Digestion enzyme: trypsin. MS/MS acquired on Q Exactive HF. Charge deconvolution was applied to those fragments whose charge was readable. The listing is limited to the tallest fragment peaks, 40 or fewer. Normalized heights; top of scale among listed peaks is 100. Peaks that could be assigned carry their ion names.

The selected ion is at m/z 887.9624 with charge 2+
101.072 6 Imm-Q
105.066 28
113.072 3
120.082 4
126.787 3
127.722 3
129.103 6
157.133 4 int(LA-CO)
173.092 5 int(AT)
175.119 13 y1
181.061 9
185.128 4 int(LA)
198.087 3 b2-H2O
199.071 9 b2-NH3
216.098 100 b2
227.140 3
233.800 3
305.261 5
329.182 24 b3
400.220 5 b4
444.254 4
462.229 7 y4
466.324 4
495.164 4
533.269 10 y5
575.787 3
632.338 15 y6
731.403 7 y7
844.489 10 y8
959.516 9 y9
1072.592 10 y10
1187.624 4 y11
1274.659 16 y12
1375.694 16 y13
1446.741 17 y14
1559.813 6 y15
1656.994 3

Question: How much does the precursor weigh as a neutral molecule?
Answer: The calculation (m/z − 1.00728) × 2 returns 1773.910 Da.

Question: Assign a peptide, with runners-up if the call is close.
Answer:
* SQLATSDLDLVVAGTER (99%)

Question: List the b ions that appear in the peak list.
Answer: b2, b3 and b4.